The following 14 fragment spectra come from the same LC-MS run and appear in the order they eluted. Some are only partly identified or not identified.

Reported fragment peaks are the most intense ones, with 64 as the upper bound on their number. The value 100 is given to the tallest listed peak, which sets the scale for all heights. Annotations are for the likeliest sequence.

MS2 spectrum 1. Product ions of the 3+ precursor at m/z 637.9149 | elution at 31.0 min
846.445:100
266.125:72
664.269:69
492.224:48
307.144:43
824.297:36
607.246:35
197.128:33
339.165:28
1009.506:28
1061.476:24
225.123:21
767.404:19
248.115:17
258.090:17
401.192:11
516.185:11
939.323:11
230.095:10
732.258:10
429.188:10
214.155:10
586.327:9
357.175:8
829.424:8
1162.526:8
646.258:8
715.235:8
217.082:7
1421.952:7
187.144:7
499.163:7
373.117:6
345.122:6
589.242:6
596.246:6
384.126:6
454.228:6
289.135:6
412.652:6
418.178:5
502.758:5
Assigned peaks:
mz,ion
307.144,y2
492.224,y4
607.246,y5
664.269,y6
824.297,y7
412.652,y7^2+
939.323,y8
357.175,b3
454.228,b4
418.178,y3-17
225.123,b2-17
339.165,b3-18
596.246,b5-18
214.155,a2
217.082,TD internal
230.095,PC[Carbamidomethyl]-28 internal
258.090,PC[Carbamidomethyl] internal
345.122,PC[Carbamidomethyl]S internal
373.117,DPC[Carbamidomethyl] internal
516.185,PC[Carbamidomethyl]SGN internal
First choice: QLDPC[Carbamidomethyl]SGNTDC[Carbamidomethyl]GN[Deamidated]GQC[Carbamidomethyl]K
Match probability: 0.99

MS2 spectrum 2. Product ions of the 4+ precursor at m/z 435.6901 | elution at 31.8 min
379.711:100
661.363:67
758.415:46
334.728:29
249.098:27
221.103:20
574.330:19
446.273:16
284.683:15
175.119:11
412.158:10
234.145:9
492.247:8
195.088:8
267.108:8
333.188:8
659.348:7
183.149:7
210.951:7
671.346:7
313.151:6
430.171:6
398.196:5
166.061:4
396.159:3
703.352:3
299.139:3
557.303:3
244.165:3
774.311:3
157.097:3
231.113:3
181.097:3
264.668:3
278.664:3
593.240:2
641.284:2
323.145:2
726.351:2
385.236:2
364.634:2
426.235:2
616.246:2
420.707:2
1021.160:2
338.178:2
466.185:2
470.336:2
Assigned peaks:
mz,ion
234.145,y2
703.352,y6
420.707,y7^2+
267.108,b2
430.171,b3
593.240,b4
616.246,b9^2+
492.247,y4-17
249.098,b2-18
412.158,b3-18
First choice: EHYYC[Carbamidomethyl]FHGHQFSK
Match probability: 0.99

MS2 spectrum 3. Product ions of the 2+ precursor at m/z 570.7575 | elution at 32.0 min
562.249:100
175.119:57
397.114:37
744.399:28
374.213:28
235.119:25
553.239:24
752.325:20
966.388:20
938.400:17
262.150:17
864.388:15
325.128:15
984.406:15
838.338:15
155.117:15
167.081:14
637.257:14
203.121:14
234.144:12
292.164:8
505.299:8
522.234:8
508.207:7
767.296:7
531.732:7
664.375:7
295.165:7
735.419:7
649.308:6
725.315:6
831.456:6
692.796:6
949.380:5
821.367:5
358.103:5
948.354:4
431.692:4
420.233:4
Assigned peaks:
mz,ion
175.119,y1
374.213,y3
744.399,y6
397.114,b3
767.296,b6
838.338,b7
966.388,b8
864.388,y7-17
949.380,b8-17
938.400,a8
562.249,precursor-17^2+
First choice: QMDQLEAQR with a sodium ion in place of a proton (+21.982 Da); the site is not settled
Match probability: 0.85

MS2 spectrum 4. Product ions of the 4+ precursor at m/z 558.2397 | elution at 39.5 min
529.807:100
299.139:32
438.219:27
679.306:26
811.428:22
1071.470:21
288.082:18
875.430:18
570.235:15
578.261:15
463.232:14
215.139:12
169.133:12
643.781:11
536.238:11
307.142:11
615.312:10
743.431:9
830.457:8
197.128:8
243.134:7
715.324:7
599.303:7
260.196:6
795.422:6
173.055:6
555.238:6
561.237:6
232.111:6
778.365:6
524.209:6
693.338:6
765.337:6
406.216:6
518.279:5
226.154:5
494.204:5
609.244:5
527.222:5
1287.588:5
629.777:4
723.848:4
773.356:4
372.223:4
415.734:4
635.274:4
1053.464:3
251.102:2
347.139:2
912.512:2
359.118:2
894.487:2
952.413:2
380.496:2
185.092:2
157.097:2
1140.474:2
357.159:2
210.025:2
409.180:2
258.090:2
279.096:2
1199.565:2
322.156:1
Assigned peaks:
mz,ion
307.142,y2
406.216,y3
463.232,y4
578.261,y5
715.324,y6
1071.470,y9
536.238,y9^2+
1199.565,y10
693.338,y12^2+
773.356,y13^2+
952.413,y17^2+
635.274,y17^3+
561.237,y5-17
299.139,a2
288.082,DGD internal
347.139,C[Carbamidomethyl]VS internal
357.159,PC[Carbamidomethyl]V internal
359.118,DGDA internal
409.180,VHN[Deamidated]G internal
609.244,PC[Carbamidomethyl]VHN[Deamidated] internal
First choice: YYDGDAC[Carbamidomethyl]VSKPC[Carbamidomethyl]VHN[Deamidated]GVC[Carbamidomethyl]K
Match probability: 0.98

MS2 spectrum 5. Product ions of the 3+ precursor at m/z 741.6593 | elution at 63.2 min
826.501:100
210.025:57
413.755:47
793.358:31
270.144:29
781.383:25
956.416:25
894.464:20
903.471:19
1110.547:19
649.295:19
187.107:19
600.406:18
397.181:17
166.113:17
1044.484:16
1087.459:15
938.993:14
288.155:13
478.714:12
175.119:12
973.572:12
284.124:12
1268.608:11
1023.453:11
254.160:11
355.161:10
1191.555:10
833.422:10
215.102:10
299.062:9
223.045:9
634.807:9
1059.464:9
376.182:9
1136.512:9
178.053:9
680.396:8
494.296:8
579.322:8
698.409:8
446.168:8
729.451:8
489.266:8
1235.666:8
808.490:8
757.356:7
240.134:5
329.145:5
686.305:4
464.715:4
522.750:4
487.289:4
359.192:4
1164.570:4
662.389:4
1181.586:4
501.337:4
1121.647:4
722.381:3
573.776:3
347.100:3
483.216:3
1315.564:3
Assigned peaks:
mz,ion
376.182,y4
489.266,y5
649.295,y6
1136.512,y10
254.160,b2
793.358,b7
397.181,b7^2+
956.416,b8
478.714,b8^2+
1087.459,b9
1315.564,b11
187.107,y2-17
1059.464,a9
446.168,C[Carbamidomethyl]LGN[Deamidated] internal
First choice: RPHETGDYMLDC[Carbamidomethyl]VC[Carbamidomethyl]LGN[Deamidated]GK
Match probability: 0.65

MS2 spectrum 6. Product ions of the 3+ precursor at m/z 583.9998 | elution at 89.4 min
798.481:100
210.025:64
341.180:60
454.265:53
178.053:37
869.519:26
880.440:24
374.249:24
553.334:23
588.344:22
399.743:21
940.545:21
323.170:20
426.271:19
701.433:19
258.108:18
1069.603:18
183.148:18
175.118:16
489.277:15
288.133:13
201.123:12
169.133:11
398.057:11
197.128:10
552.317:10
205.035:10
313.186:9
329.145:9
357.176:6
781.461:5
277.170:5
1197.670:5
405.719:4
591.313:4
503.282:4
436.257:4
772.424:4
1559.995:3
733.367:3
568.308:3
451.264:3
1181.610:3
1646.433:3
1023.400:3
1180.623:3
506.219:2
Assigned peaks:
mz,ion
175.118,y1
374.249,y3
489.277,y4
588.344,y5
701.433,y6
798.481,y7
399.743,y7^2+
869.519,y8
940.545,y9
1069.603,y10
1197.670,y11
197.128,b2
341.180,b4
454.265,b5
553.334,b6
781.461,y7-17
1180.623,y11-17
323.170,b4-18
436.257,b5-18
169.133,a2
313.186,a4
426.271,a5
258.108,QE internal
329.145,QEA internal
357.176,VQE internal
First choice: [Delta:H(2)C(2)]-IGSGLVQEAAPLVDKAR
Match probability: 0.90

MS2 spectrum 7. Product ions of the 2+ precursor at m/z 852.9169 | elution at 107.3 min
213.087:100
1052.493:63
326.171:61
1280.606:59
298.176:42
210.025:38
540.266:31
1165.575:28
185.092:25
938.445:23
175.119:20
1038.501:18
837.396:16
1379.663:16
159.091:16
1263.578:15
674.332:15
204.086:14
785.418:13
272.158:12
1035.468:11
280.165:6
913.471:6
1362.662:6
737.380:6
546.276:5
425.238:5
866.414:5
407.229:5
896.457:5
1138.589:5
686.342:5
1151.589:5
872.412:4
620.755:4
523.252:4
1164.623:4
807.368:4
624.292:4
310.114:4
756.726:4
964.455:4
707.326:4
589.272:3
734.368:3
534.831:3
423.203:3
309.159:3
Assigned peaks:
mz,ion
175.119,y1
546.276,y4
674.332,y5
837.396,y6
938.445,y7
1052.493,y8
1165.575,y9
1280.606,y10
1379.663,y11
213.087,b2
326.171,b3
425.238,b4
540.266,b5
1035.468,y8-17
1263.578,y10-17
407.229,b4-18
185.092,a2
298.176,a3
159.091,imm(W)
First choice: [Delta:H(2)C(2)]-EGLVDINTYQNWAR
Match probability: 0.90

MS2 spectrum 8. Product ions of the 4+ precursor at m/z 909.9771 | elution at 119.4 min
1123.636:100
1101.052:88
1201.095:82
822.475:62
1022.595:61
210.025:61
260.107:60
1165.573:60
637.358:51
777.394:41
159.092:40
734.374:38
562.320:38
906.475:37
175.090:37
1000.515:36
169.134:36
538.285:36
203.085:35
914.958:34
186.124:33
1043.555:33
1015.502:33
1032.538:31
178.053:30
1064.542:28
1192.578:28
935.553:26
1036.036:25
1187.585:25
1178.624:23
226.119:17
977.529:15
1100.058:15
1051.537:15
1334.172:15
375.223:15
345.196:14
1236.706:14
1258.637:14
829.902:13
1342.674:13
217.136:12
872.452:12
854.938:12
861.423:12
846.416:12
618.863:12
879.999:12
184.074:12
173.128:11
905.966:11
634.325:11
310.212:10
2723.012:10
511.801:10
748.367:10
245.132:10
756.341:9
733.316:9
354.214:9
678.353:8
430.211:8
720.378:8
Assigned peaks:
mz,ion
375.223,y3
538.285,y4
637.358,y5
822.475,y6
935.553,y7
1022.595,y8
511.801,y8^2+
1123.636,y9
562.320,y9^2+
1236.706,y10
618.863,y10^2+
203.085,b2
260.107,b3
430.211,b5
854.938,b16^2+
1043.555,b19^2+
1101.052,b20^2+
734.374,b20^3+
1165.573,b21^2+
777.394,b21^3+
1201.095,b22^2+
872.452,b24^3+
905.966,y15-17^2+
846.416,b16-17^2+
1192.578,b22-17^2+
1342.674,b25-18^2+
175.090,a2
First choice: MAGLGLYGHYVRPHVGTYLDEAITSIK[Carbamidomethyl]VYLDK
Match probability: 0.40

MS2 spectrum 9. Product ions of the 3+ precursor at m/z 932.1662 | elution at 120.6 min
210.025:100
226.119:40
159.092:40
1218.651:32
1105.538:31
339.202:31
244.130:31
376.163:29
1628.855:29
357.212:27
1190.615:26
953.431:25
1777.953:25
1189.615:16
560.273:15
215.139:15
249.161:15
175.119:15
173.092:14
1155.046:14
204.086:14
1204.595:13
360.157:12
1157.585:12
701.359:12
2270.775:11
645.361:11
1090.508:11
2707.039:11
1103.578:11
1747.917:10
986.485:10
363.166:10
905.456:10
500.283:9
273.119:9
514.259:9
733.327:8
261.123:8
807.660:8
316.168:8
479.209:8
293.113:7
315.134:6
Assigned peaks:
mz,ion
645.361,y6
905.456,y8
1105.538,y10
1204.595,y11
1777.953,y16
1218.651,y22^2+
244.130,b2
357.212,b3
226.119,b2-18
339.202,b3-18
560.273,PTFVD internal
First choice: DKLPTFVDVPHLLLVAEMEGVEGRK selected as M+2
Match probability: 0.90

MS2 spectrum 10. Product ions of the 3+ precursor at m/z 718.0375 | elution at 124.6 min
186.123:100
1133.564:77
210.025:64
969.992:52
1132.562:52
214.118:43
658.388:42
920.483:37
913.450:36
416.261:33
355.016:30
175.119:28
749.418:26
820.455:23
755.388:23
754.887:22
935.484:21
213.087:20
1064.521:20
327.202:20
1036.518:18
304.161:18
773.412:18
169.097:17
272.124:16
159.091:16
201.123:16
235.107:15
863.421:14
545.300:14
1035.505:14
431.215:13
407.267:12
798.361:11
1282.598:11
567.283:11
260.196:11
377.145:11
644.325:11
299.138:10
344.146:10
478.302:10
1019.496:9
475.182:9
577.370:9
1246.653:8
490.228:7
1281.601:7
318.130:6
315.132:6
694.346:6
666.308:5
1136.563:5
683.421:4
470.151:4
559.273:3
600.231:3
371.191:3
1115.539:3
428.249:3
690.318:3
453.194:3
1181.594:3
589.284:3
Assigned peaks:
mz,ion
175.119,y1
416.261,y4
545.300,y5
658.388,y6
773.412,y7
920.483,y8
1035.505,y9
1132.562,y10
913.450,y16^2+
969.992,y17^2+
214.118,b2
327.202,b3
428.249,b4
666.308,b6
1115.539,y10-17
186.123,a2
213.087,PD internal
371.191,LEAG internal
453.194,ITTD[Cation:Na] internal
475.182,PDFD internal
First choice: NVITTDIQIPDFDLEAGIR with a sodium ion in place of a proton (+21.982 Da) (unlocalised)
Match probability: 0.90

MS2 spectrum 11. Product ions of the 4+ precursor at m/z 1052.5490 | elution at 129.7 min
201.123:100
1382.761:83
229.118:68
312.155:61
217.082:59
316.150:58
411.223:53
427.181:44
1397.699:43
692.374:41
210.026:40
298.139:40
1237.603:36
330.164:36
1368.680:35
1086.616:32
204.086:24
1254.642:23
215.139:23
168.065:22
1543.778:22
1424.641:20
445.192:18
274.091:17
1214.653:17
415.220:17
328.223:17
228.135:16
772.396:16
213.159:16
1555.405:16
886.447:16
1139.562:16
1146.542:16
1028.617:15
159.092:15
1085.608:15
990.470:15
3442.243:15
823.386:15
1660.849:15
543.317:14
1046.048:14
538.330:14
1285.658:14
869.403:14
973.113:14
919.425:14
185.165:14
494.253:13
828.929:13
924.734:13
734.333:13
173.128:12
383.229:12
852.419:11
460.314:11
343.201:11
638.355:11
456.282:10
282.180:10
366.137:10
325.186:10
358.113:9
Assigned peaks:
mz,ion
460.314,y4
1028.617,y9
1085.608,y10
543.317,y10^2+
1214.653,y11
1382.761,y13
1046.048,y19^2+
1368.680,y25^2+
229.118,b2
330.164,b3
312.155,b3-18
411.223,b4-18
638.355,b6-18
201.123,a2
298.139,PAE internal
316.150,DTV internal
328.223,TLL internal
415.220,DTVV internal
456.282,QTLL internal
1086.616,y10 isotope
First choice: IDTVVQTLLVEAEGTQETVSHNALLC[Carbamidomethyl]PAEGPVEKDISLK selected as M+3
Match probability: 0.25
Close rivals: IDTVVQTLLVEAEGTQETVSHN[Deamidated]ALLC[Carbamidomethyl]PAEGPVEKDISLK selected as M+2 (0.25); IDTVVQTLLVEAEGTQ[Deamidated]ETVSHNALLC[Carbamidomethyl]PAEGPVEKDISLK selected as M+2 (0.10)

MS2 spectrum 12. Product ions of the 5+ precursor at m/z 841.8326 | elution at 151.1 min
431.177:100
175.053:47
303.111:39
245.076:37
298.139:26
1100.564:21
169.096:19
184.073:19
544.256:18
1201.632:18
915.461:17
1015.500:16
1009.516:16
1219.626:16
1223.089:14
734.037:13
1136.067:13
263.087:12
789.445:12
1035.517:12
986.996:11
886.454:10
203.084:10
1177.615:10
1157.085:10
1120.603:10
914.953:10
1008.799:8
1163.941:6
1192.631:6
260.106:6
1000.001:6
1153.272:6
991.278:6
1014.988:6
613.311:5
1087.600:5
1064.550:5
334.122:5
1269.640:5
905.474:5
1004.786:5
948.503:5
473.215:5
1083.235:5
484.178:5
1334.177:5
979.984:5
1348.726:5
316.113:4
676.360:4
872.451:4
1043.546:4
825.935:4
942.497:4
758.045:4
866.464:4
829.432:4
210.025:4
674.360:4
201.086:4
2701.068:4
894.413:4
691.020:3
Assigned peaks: nothing assigned
First choice: no peptide assigned

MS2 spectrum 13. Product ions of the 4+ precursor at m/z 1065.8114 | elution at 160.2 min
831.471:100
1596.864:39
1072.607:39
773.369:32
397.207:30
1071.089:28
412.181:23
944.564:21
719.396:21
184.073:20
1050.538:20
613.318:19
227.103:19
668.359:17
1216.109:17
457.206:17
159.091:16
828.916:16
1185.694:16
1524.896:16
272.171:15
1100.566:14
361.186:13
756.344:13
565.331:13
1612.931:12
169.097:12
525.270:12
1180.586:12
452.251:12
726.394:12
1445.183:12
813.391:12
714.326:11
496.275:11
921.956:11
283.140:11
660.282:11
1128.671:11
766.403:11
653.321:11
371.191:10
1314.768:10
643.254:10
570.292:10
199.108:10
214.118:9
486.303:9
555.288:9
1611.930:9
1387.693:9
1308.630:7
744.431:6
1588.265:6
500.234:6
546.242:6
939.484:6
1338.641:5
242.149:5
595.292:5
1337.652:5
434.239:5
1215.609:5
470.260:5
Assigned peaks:
mz,ion
272.171,y2
486.303,y4
831.471,y7
944.564,y8
1072.607,y9
1185.694,y10
1596.864,y14
546.242,b5
660.282,b6
773.369,b7
643.254,b6-17
756.344,b7-17
283.140,PAN internal
371.191,EIQ internal
397.207,PAID internal
412.181,PANE internal
470.260,ELNI internal
496.275,PAIDV internal
653.321,PANEIQ internal
714.326,PEIGWM internal
159.091,imm(W)
First choice: SSEELNIPATLSIPAIDVPEIGWMVPANEIQIPTFTIPR selected as M+1
Match probability: 0.90

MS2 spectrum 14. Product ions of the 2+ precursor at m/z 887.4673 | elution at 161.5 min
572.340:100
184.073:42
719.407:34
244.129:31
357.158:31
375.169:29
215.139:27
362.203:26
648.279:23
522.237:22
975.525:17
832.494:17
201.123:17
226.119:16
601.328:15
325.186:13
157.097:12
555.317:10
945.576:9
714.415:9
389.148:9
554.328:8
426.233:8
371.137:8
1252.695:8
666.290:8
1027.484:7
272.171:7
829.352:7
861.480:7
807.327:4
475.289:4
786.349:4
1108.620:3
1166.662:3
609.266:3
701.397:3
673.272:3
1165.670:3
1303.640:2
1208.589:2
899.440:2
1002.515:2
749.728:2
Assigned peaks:
mz,ion
362.203,y3
475.289,y4
572.340,y5
719.407,y6
832.494,y7
945.576,y8
1165.670,y10
1252.695,y11
157.097,b1
244.129,b2
375.169,b3
522.237,b4
609.266,b5
666.290,b6
829.352,b7
554.328,y5-18
555.317,y5-17
701.397,y6-18
226.119,b2-18
357.158,b3-18
648.279,b6-18
325.186,PIN internal
426.233,PINT internal
First choice: [Carbamyl]-ISMFSGYLLFPINTK
Match probability: 0.90

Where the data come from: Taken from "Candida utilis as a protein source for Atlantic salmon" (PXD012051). Taxon: Salmo salar. Plasma diluted to 40 µg protein, in-solution trypsin digestion, ZipTip C18 cleanup; nanoLC on 50 cm Acclaim PepMap C18 coupled to Q Exactive, DDA top-10 HCD, label-free MS1 quantification with MaxQuant. Conditions of this sample: material: blood plasma. Proteolysis was carried out with trypsin. Instrument of acquisition: Q Exactive.